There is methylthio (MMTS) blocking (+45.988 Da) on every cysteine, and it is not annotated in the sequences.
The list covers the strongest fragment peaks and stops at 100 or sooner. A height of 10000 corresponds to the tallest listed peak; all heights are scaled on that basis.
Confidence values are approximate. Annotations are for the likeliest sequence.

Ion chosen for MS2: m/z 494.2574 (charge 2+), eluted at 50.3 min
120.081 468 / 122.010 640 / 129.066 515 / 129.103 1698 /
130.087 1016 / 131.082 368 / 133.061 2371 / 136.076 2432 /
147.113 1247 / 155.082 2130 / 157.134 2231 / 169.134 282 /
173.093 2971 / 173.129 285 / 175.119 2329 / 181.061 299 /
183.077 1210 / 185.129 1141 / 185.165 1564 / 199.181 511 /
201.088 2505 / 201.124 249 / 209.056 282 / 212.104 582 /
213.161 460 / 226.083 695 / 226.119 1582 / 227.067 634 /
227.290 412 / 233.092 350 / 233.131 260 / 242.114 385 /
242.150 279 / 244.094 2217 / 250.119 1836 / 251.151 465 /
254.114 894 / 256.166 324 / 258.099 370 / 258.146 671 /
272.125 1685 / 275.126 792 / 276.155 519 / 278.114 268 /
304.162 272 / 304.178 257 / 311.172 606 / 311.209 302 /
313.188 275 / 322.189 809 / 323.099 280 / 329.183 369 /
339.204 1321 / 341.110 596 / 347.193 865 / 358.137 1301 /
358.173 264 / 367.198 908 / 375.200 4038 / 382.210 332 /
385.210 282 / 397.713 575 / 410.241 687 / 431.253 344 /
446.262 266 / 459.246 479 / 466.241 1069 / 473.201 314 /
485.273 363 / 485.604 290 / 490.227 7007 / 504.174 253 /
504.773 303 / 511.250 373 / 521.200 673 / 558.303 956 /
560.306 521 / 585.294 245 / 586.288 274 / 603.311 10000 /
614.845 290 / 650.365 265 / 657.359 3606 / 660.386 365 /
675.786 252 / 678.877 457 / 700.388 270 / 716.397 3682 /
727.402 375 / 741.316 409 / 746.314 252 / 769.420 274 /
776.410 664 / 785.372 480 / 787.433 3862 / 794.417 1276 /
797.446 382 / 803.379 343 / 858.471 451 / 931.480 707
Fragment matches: 157.134 (int. AL-CO) | 173.093 (a2) | 175.119 (y1) | 183.077 (b2-H2O) | 185.129 (int. AL) | 201.088 (b2) | 254.114 (b3-H2O) | 256.166 (int. AAL) | 272.125 (b3) | 304.162 (y2) | 358.173 (y3-NH3) | 367.198 (b4-H2O) | 375.200 (y3) | 385.210 (b4) | 473.201 (y4-NH3) | 490.227 (y4) | 586.288 (y5-NH3) | 603.311 (y5) | 716.397 (y6) | 769.420 (y7-H2O) | 787.433 (y7) | 858.471 (y8)
Best match: EAALLDAER 99%
Mods: none; Chemical formula: C41H70N12O16; Error: -3.1 ppm; Share of listed intensity explained: 46%; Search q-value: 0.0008; Neutral mass: 986.500 Da; Residues whose order the peaks leave open: none

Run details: Species: Arabidopsis thaliana. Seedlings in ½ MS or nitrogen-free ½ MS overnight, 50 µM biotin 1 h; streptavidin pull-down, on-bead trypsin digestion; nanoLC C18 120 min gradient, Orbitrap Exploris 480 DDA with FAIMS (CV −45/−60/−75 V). Sample conditions: strain: Col-0; material: seedlings, 7-day-old; extract: streptavidin pull-down of biotinylated proteins, on-bead trypsin digest. The proteins underwent trypsin digestion. Mass spectrometer Orbitrap Exploris 480, fragmentation HCD.